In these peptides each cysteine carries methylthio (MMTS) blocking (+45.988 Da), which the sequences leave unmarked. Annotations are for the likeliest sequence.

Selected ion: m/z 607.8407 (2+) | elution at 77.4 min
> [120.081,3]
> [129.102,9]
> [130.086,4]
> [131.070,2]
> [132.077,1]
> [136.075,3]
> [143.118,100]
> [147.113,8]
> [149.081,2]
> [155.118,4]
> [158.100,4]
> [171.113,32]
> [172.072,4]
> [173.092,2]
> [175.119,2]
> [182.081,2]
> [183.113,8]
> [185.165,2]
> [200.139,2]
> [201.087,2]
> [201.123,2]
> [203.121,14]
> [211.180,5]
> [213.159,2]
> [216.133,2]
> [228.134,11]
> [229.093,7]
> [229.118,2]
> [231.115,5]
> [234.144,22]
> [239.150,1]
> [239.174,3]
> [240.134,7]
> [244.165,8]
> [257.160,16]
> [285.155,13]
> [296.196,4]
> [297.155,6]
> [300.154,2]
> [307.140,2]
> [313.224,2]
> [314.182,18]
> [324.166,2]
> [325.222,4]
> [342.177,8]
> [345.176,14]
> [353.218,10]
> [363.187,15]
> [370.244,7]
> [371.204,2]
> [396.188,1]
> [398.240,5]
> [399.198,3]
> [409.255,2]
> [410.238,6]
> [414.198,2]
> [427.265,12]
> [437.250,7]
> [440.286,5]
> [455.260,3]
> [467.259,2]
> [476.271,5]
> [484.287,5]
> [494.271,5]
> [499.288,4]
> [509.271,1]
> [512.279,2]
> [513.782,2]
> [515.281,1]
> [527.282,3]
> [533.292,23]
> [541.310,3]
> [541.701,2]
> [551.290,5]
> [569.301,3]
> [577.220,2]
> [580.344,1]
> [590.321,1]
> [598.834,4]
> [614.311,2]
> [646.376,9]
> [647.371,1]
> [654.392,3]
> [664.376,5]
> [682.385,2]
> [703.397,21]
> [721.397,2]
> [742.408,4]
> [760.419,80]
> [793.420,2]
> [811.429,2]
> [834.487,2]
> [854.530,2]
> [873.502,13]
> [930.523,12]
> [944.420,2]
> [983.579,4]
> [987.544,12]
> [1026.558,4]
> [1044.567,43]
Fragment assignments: 147.113: y(1) +K; 234.144: y(2) +S; 363.187: y(3) +E; 476.271: y(4) +I; 533.292: y(5) +G; 646.376: y(6) +L; 703.397: y(7) +G; 760.419: y(8) +G; 873.502: y(9) +L; 437.250: y(9)++; 930.523: y(10) +G; 987.544: y(11) +G; 1044.567: y(12) +G; 171.113: b(2) +GL; 228.134: b(3) +G; 285.155: b(4) +G; 342.177: b(5) +G; 455.260: b(6) +L; 512.279: b(7) +G; 569.301: b(8) +G; 682.385: b(9) +L; 129.102: y(1)-H2O; 130.086: y(1)-NH3; 216.133: y(2)-H2O; 345.176: y(3)-H2O; 515.281: y(5)-H2O; 742.408: y(8)-H2O; 1026.558: y(12)-H2O; 513.782: y(12)-H2O++; 324.166: b(5)-H2O; 551.290: b(8)-H2O; 664.376: b(9)-H2O; 721.397: b(10)-H2O; 834.487: b(11)-H2O; 143.118: a(2); 200.139: a(3); 257.160: a(4); 314.182: a(5); 427.265: a(6); 484.287: a(7); 541.310: a(8); 654.392: a(9); 598.834: parent-H2O++; 172.072: internal-GGG; 300.154: internal-GIE
Possible sequences:
1. GLGGGLGGLGIESK (99%)
Mods: none
Molecular formula: C52H91N15O18
Theoretical neutral mass: 1213.6667 Da
Error: +0.2 ppm
Intensity explained: 75%
Bonds covered: 12 of 13
Protein match: Clu domain-containing protein (Mp_6g08800, A0AAF6BQ08)
Termini: one end was not made by the enzyme
Order taken from the database: G1-L2

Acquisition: Material from Marchantia polymorpha was analysed. Peptides were produced with trypsin as the protease. The instrument was Orbitrap Exploris 480, and the fragmentation method was HCD.